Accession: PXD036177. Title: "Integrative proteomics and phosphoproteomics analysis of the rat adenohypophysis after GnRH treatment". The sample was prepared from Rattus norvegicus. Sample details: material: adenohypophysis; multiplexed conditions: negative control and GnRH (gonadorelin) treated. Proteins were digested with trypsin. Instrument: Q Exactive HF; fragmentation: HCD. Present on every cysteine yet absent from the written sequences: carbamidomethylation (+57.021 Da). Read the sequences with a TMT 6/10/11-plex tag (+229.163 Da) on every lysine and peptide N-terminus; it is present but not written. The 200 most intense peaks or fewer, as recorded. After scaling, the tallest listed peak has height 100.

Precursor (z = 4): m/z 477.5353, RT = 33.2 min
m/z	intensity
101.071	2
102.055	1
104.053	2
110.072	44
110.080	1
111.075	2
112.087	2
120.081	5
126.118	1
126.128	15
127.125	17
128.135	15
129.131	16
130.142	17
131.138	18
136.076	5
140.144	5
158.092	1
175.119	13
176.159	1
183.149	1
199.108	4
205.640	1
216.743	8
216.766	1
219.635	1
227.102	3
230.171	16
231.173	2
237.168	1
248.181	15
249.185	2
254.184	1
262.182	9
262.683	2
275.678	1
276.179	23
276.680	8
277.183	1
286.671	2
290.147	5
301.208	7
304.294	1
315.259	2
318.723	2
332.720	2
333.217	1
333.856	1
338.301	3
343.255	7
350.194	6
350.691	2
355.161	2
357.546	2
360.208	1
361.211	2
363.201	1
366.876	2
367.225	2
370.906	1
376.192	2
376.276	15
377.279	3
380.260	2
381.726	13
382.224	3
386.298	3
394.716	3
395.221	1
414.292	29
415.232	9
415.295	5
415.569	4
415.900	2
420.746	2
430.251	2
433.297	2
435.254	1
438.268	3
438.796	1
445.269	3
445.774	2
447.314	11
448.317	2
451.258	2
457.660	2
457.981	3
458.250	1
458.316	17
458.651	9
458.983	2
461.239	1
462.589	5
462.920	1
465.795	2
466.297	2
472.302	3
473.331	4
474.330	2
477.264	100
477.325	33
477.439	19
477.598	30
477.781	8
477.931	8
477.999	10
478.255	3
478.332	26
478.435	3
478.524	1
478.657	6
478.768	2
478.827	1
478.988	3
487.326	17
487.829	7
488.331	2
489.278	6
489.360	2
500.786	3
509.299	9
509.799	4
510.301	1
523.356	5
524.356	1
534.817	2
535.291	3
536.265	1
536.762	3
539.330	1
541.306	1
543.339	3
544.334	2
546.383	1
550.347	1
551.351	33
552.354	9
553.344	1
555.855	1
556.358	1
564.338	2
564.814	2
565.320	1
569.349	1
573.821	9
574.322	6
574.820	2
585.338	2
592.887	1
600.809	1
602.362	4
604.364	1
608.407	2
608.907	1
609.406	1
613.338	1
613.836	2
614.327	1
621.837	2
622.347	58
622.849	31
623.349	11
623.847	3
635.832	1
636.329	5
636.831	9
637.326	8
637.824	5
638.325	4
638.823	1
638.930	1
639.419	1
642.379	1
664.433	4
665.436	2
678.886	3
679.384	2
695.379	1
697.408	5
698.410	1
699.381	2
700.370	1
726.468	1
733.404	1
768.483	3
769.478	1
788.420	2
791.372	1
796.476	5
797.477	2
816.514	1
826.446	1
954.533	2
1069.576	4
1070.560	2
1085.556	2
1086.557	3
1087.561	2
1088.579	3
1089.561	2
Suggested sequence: AIHLPEQLKEDR 99%
Theoretical neutral mass: 1906.1042 Da | Share of listed intensity explained: 43% | Species: Rattus norvegicus | Residues whose order the peaks leave open: L8-E10
Peaks accounted for: 101.071 (Imm-Q); 102.055 (Imm-E); 110.072 (Imm-H); 111.075 (Imm-H iso1); 112.087 (Imm-R-NH3); 126.118 (reporter ion); 126.128 (reporter ion); 127.125 (reporter ion); 128.135 (reporter ion); 129.131 (reporter ion); 130.142 (reporter ion); 131.138 (reporter ion); 158.092 (y1-NH3); 175.119 (y1); 199.108 (internal PE-CO); 227.102 (internal PE); 230.171 (intact tag); 231.173 (intact tag iso1); 276.179 (b3++); 276.680 (b3++ iso1); 277.183 (b3++ iso2); 290.147 (y2); 301.208 (b1); 332.720 (b4++); 355.161 (internal PEQ); 386.298 (a2); 414.292 (b2); 415.232 (y8+++); 415.295 (b2 iso1); 415.569 (y8+++ iso1); 415.900 (y8+++ iso2); 445.269 (y5++); 445.774 (y5++ iso1); 509.299 (y6++); 509.799 (y6++ iso1); 510.301 (y6++ iso2); 523.356 (a3); 524.356 (a3 iso1); 551.351 (b3); 552.354 (b3 iso1); 564.814 (y7-H2O++); 565.320 (y7-H2O++ iso1); 573.821 (y7++); 574.322 (y7++ iso1); 574.820 (y7++ iso2); 613.338 (y8-H2O++); 613.836 (y8-NH3++); 622.347 (y8++); 622.849 (y8++ iso1); 623.349 (y8++ iso2); 623.847 (y8++ iso3); 664.433 (b4); 665.436 (b4 iso1); 678.886 (y9++); 679.384 (y9++ iso1)